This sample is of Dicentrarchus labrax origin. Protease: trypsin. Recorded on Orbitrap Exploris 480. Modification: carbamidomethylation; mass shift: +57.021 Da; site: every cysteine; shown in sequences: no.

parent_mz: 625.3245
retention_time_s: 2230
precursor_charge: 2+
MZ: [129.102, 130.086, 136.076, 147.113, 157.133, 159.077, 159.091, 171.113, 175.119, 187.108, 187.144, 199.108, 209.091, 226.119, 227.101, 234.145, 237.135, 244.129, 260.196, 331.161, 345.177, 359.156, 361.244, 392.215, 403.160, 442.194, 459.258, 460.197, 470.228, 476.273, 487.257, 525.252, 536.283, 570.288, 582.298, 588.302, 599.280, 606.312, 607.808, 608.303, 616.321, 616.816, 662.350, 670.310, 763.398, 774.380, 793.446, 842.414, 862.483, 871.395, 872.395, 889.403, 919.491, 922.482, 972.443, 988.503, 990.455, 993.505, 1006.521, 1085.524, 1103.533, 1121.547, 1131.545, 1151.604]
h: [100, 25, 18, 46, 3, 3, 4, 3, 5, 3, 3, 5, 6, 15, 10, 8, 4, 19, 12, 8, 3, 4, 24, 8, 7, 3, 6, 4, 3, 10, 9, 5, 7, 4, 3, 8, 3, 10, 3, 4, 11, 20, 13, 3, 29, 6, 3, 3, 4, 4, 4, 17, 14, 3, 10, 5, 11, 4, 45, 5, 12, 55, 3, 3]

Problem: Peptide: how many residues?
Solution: It contains 11 residues.

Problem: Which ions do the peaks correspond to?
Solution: 147.113 -> y1 +K, 260.196 -> y2 +L, 361.244 -> y3 +T, 476.273 -> y4 +D, 662.350 -> y5 +W, 763.398 -> y6 +T, 919.491 -> y8 +GV, 1006.521 -> y9 +S, 1121.547 -> y10 +N[+0.9840], 244.129 -> b2 +KN[+0.9840], 331.161 -> b3 +S, 487.257 -> b5 +GV, 588.302 -> b6 +T, 774.380 -> b7 +W, 889.403 -> b8 +D, 990.455 -> b9 +T, 1103.533 -> b10 +L, 129.102 -> y1-18, 130.086 -> y1-17, 988.503 -> y9-18, 226.119 -> b2-18, 227.101 -> b2-17, 470.228 -> b5-17, 570.288 -> b6-18, 871.395 -> b8-18, 972.443 -> b9-18, 1085.524 -> b10-18, 459.258 -> a5, 616.321 -> parent-18^2, 616.816 -> parent-17^2, 345.177 -> int SGVT, 359.156 -> int N[+0.9840]SGV, 403.160 -> int TWD, 159.091 -> imm. W, 872.395 -> b8-18 iso1

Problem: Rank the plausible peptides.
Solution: KN[+0.9840]SGVTWDTLK
Conf.: high
Alternatives: -